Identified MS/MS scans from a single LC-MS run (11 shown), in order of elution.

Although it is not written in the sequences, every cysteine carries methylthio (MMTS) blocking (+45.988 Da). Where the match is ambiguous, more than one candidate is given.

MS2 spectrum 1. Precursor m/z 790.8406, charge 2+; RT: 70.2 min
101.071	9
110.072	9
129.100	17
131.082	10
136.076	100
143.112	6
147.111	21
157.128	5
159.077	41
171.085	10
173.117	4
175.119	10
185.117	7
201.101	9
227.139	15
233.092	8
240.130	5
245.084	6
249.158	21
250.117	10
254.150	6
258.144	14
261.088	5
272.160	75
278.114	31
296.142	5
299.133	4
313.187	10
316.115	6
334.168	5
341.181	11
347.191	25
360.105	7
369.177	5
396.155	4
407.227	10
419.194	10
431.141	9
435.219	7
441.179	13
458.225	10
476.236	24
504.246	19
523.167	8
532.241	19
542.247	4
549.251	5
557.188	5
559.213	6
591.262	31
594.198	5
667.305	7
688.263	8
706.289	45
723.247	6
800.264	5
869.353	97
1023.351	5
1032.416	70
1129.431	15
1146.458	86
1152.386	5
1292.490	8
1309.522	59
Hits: {"TGLYNYYDDEAEK": "99%"}
Molecular formula: C70H97N15O27 | Calculated monoisotopic mass: 1579.6678 Da | Backbone bonds with an ion: 10 of 12
Annotated peaks:
m/z 147.111: y1
m/z 347.191: y3
m/z 476.236: y4
m/z 591.262: y5
m/z 706.289: y6
m/z 869.353: y7
m/z 1032.416: y8
m/z 1146.458: y9
m/z 1309.522: y10
m/z 159.077: b2
m/z 272.160: b3
m/z 258.144: y2-18
m/z 458.225: y4-18
m/z 1129.431: y9-17
m/z 1292.490: y10-17
m/z 254.150: b3-18
m/z 532.241: b5-17
m/z 131.082: a2
m/z 250.117: internal-YN-28
m/z 278.114: internal-YN
m/z 316.115: internal-DEA
m/z 360.105: internal-DDE
m/z 431.141: internal-DDEA
m/z 441.179: internal-YNY
m/z 523.167: internal-YDDE
m/z 557.188: internal-YYDD
m/z 136.076: imm(Y)

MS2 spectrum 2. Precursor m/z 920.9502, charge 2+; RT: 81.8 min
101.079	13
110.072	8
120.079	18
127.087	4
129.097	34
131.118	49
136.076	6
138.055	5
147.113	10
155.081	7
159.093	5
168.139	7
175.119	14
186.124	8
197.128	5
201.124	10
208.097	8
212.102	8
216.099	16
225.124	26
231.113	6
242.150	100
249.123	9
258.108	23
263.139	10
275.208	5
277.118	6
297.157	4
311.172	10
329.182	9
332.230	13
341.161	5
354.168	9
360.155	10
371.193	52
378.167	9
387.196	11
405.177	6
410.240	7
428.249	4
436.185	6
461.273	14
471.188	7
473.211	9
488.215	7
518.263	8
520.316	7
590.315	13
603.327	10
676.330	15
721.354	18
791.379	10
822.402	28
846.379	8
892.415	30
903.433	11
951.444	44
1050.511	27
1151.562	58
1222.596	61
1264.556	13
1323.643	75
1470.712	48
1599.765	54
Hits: {"LQEFTATVETMEEGKK": "99%"}
Molecular formula: C79H129N19O29S | Calculated monoisotopic mass: 1839.8924 Da | Backbone bonds with an ion: 14 of 15
Annotated peaks:
m/z 147.113: y1
m/z 275.208: y2
m/z 332.230: y3
m/z 461.273: y4
m/z 590.315: y5
m/z 721.354: y6
m/z 822.402: y7
m/z 951.444: y8
m/z 1050.511: y9
m/z 1151.562: y10
m/z 1222.596: y11
m/z 1323.643: y12
m/z 1470.712: y13
m/z 1599.765: y14
m/z 242.150: b2
m/z 371.193: b3
m/z 518.263: b4
m/z 225.124: b2-17
m/z 354.168: b3-17
m/z 186.124: internal-GK
m/z 201.124: internal-TV
m/z 231.113: internal-FT-18
m/z 249.123: internal-FT
m/z 258.108: internal-QE
m/z 277.118: internal-EF
m/z 360.155: internal-EFT-18
m/z 378.167: internal-EFT
m/z 405.177: internal-QEF
m/z 120.079: imm(F)

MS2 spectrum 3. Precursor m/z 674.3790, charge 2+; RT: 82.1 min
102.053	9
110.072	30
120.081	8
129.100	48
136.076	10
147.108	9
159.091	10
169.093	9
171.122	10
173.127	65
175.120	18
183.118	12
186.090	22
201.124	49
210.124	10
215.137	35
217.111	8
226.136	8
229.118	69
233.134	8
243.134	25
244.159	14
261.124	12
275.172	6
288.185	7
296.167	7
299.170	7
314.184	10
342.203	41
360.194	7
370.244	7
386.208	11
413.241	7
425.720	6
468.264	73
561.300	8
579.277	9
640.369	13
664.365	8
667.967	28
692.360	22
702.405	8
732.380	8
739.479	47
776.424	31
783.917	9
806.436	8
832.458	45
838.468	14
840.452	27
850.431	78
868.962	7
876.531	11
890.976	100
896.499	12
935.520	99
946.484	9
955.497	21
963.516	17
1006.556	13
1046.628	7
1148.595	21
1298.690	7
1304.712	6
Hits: {"VELAPPTPGEIPK": "90%"}
Molecular formula: C62H102N14O19 | Calculated monoisotopic mass: 1346.7446 Da | Backbone bonds with an ion: 5 of 12
Annotated peaks:
m/z 640.369: y6
m/z 838.468: y8
m/z 935.520: y9
m/z 468.264: y9^2+
m/z 1006.556: y10
m/z 229.118: b2
m/z 342.203: b3
m/z 413.241: b4
m/z 201.124: a2
m/z 579.277: internal-PPTPGE
m/z 102.053: imm(E)

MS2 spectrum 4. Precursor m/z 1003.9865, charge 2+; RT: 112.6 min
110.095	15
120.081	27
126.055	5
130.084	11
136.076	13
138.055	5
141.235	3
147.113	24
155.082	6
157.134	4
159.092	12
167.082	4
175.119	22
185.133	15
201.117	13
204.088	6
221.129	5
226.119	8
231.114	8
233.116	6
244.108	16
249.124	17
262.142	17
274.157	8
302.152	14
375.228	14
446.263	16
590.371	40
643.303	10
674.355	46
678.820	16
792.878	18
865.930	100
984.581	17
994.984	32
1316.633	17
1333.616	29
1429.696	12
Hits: {"EFPGFLENQRDPMALDK": "99%"}
Molecular formula: C89H135N23O28S | Calculated monoisotopic mass: 2005.9568 Da | Backbone bonds with an ion: 8 of 16
Annotated peaks:
m/z 147.113: y1
m/z 262.142: y2
m/z 375.228: y3
m/z 446.263: y4
m/z 674.355: y6
m/z 1316.633: y11
m/z 1429.696: y12
m/z 865.930: y15^2+
m/z 1333.616: b11
m/z 130.084: y1-17
m/z 249.124: a2
m/z 994.984: parent-18^2+
m/z 155.082: internal-PG
m/z 302.152: internal-FPG
m/z 120.081: imm(F)

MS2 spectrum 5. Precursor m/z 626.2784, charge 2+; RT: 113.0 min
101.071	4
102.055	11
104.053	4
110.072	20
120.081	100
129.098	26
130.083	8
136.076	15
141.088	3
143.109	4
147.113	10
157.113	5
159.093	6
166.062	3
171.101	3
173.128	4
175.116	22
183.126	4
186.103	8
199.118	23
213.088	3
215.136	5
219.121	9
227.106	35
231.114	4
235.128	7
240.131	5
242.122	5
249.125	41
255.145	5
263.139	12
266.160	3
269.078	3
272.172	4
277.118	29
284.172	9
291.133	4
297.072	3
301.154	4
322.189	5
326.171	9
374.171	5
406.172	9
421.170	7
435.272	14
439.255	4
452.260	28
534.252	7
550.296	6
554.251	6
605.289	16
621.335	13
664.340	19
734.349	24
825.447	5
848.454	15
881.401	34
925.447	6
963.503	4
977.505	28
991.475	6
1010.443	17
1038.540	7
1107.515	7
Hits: {"GSPEFEALCPR": "99%"}
Molecular formula: C53H82N14O17S2 | Calculated monoisotopic mass: 1250.5424 Da | Backbone bonds with an ion: 8 of 10
Annotated peaks:
m/z 175.116: y1
m/z 272.172: y2
m/z 421.170: y3
m/z 534.252: y4
m/z 605.289: y5
m/z 881.401: y7
m/z 1010.443: y8
m/z 554.251: y9^2+
m/z 255.145: y2-17
m/z 374.171: internal-PEF
m/z 102.055: imm(E)
m/z 120.081: imm(F)

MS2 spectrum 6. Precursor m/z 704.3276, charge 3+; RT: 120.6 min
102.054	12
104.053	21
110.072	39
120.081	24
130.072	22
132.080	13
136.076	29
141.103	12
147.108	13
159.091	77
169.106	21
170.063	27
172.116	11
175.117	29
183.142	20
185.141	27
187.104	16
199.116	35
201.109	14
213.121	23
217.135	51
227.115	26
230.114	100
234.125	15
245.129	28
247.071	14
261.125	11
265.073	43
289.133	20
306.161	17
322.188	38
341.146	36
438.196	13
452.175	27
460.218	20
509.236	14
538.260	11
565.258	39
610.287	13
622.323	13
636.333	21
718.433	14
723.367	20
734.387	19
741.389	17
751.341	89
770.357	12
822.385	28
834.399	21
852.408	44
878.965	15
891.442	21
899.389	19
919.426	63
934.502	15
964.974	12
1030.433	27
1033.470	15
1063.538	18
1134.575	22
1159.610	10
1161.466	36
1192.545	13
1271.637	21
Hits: {"TPPNEALEPENPAWICQR": "99%"}
Molecular formula: C91H139N25O29S2 | Calculated monoisotopic mass: 2109.9612 Da | Backbone bonds with an ion: 10 of 17
Annotated peaks:
m/z 175.117: y1
m/z 452.175: y3
m/z 565.258: y4
m/z 751.341: y5
m/z 822.385: y6
m/z 919.426: y7
m/z 460.218: y7^2+
m/z 1033.470: y8
m/z 610.287: b6
m/z 723.367: b7
m/z 852.408: b8
m/z 1192.545: b11
m/z 834.399: b8-18
m/z 341.146: internal-PNE
m/z 438.196: internal-PPNE
m/z 509.236: internal-PPNEA
m/z 622.323: internal-PPNEAL
m/z 102.054: imm(E)
m/z 159.091: imm(W)

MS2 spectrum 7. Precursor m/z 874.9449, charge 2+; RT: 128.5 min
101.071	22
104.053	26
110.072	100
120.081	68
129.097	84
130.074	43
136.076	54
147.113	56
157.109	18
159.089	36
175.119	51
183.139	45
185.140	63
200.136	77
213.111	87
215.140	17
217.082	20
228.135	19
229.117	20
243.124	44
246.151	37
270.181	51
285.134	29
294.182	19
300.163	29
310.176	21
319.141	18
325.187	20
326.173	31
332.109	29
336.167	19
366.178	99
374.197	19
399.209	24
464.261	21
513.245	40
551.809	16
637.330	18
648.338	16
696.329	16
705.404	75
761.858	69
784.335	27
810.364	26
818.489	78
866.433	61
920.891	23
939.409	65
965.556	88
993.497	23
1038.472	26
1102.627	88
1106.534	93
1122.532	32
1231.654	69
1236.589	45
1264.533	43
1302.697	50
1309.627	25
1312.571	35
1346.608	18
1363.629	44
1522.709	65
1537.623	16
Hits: {"FGNQAEHFLGALAFAR": "99%"}
Molecular formula: C81H117N23O21 | Calculated monoisotopic mass: 1747.8794 Da | Backbone bonds with an ion: 10 of 15
Annotated peaks:
m/z 175.119: y1
m/z 246.151: y2
m/z 464.261: y4
m/z 705.404: y7
m/z 818.489: y8
m/z 965.556: y9
m/z 1102.627: y10
m/z 551.809: y10^2+
m/z 1231.654: y11
m/z 1302.697: y12
m/z 319.141: b3
m/z 784.335: b7
m/z 157.109: y1-18
m/z 866.433: parent-17^2+
m/z 101.071: imm(Q)
m/z 110.072: imm(H)
m/z 120.081: imm(F)

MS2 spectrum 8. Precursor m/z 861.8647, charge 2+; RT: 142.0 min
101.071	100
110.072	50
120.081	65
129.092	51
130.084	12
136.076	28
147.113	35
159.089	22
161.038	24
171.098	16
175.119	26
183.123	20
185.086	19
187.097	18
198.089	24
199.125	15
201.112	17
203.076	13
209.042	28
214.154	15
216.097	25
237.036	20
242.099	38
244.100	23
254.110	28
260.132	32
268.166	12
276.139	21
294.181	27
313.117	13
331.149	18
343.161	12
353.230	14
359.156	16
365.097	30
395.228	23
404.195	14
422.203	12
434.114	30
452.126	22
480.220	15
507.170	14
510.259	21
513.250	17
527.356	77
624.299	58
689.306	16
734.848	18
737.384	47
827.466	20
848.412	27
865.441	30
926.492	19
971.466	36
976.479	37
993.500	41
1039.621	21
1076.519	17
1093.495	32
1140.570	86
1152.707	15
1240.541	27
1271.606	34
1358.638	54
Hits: {"SCQSMFQQINDTFK": "99%"}
Molecular formula: C72H111N19O24S3 | Calculated monoisotopic mass: 1721.7211 Da | Backbone bonds with an ion: 12 of 13
Annotated peaks:
m/z 147.113: y1
m/z 294.181: y2
m/z 395.228: y3
m/z 510.259: y4
m/z 624.299: y5
m/z 737.384: y6
m/z 865.441: y7
m/z 993.500: y8
m/z 1140.570: y9
m/z 1271.606: y10
m/z 1358.638: y11
m/z 237.036: b2
m/z 365.097: b3
m/z 452.126: b4
m/z 848.412: y7-17
m/z 976.479: y8-17
m/z 734.848: y12-18^2+
m/z 434.114: b4-18
m/z 209.042: a2
m/z 198.089: internal-QS-18
m/z 216.097: internal-QS
m/z 343.161: internal-IND
m/z 404.195: internal-FQQ
m/z 101.071: imm(Q)
m/z 120.081: imm(F)

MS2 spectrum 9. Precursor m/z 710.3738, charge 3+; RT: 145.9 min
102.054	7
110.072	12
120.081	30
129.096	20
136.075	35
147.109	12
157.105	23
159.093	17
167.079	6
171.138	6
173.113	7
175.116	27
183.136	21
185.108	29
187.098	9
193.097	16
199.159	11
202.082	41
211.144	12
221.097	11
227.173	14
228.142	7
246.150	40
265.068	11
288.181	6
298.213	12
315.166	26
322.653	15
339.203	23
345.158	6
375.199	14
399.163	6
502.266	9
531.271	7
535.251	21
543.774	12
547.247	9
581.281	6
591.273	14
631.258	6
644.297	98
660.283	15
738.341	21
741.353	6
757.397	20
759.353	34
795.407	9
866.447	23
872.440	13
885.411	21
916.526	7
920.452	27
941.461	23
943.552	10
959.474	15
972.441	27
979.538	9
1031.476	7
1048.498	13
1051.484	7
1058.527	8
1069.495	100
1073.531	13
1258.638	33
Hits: {"SNLVGMGVIPLQYLPGEDAR": "90%"}
Molecular formula: C94H153N25O29S | Calculated monoisotopic mass: 2128.0987 Da | Backbone bonds with an ion: 9 of 19
Annotated peaks:
m/z 175.116: y1
m/z 547.247: y5
m/z 644.297: y6
m/z 322.653: y6^2+
m/z 757.397: y7
m/z 920.452: y8
m/z 1048.498: y9
m/z 1258.638: y11
m/z 202.082: b2
m/z 315.166: b3
m/z 1031.476: y9-17
m/z 741.353: b8-17
m/z 339.203: internal-PLQ
m/z 345.158: internal-VGMG
m/z 502.266: internal-PLQY
m/z 102.054: imm(E)
m/z 136.075: imm(Y)
Probably co-isolated: KPVADCVISVPSFFTDAER (3+), giving y3 375.199, y5 591.273, b6 660.283, y6 738.341, b7 759.353, b8 872.440, y7 885.411, b9 959.474, y8 972.441, y9 1069.495

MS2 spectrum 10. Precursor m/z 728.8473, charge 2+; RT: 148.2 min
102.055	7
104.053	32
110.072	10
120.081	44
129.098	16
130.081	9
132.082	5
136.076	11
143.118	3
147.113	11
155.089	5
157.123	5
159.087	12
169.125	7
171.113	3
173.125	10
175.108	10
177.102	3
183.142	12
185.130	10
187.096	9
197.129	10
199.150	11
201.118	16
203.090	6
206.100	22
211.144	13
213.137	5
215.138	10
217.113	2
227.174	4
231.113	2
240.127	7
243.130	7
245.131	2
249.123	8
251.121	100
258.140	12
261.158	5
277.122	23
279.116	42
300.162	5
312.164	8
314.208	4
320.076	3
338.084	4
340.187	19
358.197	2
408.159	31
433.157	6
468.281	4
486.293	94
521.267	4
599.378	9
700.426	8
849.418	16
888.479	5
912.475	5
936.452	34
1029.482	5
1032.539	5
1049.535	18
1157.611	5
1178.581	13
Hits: {"MFELSCTLPLEK": "99%"}
Molecular formula: C64H105N13O19S3 | Calculated monoisotopic mass: 1455.6812 Da | Backbone bonds with an ion: 8 of 11
Annotated peaks:
m/z 147.113: y1
m/z 486.293: y4
m/z 599.378: y5
m/z 700.426: y6
m/z 849.418: y7
m/z 936.452: y8
m/z 1049.535: y9
m/z 1178.581: y10
m/z 279.116: b2
m/z 408.159: b3
m/z 468.281: y4-18
m/z 251.121: a2
m/z 197.129: internal-TL-18
m/z 211.144: internal-LP
m/z 215.138: internal-TL
m/z 320.076: internal-SCT-18
m/z 338.084: internal-SCT
m/z 340.187: internal-PLE
m/z 102.055: imm(E)
m/z 104.053: imm(M)
m/z 120.081: imm(F)

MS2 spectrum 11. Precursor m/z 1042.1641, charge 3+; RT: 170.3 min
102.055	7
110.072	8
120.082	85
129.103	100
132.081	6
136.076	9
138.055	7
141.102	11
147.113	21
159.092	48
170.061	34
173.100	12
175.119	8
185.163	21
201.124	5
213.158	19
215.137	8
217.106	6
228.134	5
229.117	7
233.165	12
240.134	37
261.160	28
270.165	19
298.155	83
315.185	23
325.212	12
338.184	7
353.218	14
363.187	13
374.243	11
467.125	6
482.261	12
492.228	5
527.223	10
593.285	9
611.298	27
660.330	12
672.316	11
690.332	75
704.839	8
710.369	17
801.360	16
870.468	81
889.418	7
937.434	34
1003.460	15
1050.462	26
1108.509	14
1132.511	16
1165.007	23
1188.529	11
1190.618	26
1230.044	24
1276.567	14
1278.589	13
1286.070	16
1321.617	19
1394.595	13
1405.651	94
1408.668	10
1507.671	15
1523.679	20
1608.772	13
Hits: {"WKPAALEEVSDEFVDNCFKPLGNNDLK": "90%"}
Molecular formula: C139H210N34O44S2 | Calculated monoisotopic mass: 3123.4682 Da | Backbone bonds with an ion: 7 of 26
Annotated peaks:
m/z 147.113: y1
m/z 660.330: y6
m/z 870.468: y8
m/z 1408.668: y12
m/z 704.839: y12^2+
m/z 1523.679: y13
m/z 1321.617: y23^2+
m/z 1405.651: y25^2+
m/z 937.434: y25^3+
m/z 315.185: b2
m/z 129.103: y1-18
m/z 298.155: b2-17
m/z 240.134: internal-PAA
m/z 353.218: internal-PAAL
m/z 482.261: internal-PAALE
m/z 102.055: imm(E)
m/z 120.082: imm(F)
m/z 159.092: imm(W)

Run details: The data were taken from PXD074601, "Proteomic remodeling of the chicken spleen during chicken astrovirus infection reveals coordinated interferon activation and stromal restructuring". The sample was prepared from Gallus gallus. The sample: strain: specific-pathogen-free White Leghorn; material: spleen; time: 4 days post-infection. The digestion used trypsin. Mass spectrometer: Q Exactive.